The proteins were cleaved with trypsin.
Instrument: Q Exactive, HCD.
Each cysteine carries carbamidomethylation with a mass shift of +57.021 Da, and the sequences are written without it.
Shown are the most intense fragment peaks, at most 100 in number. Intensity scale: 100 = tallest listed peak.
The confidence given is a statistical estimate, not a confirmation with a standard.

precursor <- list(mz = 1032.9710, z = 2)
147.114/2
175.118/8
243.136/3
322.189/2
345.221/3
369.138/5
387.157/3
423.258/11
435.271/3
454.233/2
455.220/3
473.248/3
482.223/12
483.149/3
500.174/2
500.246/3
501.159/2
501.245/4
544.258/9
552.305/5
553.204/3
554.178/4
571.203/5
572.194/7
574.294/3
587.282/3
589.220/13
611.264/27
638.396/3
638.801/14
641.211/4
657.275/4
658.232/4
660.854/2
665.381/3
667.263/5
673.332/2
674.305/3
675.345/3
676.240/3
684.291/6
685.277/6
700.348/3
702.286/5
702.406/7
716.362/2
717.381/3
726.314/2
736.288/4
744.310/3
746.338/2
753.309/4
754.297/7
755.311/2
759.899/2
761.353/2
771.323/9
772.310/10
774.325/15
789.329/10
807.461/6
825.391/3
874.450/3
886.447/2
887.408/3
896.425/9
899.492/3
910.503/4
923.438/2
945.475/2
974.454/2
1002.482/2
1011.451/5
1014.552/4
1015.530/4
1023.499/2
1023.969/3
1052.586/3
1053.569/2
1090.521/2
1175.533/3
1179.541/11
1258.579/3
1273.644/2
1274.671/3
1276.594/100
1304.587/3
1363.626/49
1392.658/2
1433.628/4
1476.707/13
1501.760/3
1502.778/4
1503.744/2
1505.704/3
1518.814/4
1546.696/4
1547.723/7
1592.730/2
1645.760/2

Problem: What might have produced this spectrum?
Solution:
1) SDGGSNALSPPADACTELFR, probability 0.99

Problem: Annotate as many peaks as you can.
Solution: 175.118 y1, 322.189 y2, 435.271 y3, 825.391 y6, 896.425 y7, 1011.451 y8, 1179.541 y10, 1276.594 y11, 638.801 y11²⁺, 1363.626 y12, 1476.707 y13, 589.220 b7, 789.329 b9, 1258.579 y11-H2O, 500.174 b6-H2O, 501.159 b6-NH3, 571.203 b7-H2O, 572.194 b7-NH3, 684.291 b8-H2O, 685.277 b8-NH3, 771.323 b9-H2O, 772.310 b9-NH3

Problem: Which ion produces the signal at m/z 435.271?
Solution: m/z 435.271 is assigned as y3, that is, the last 3 residues (LFR), charge 1+.

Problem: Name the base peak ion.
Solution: That's y11 at m/z 1276.594, in other words the last 11 residues (PPADACTELFR), charge 1+.

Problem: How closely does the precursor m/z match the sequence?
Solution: The calculated m/z is 1032.9682, so the error is +2.7 ppm.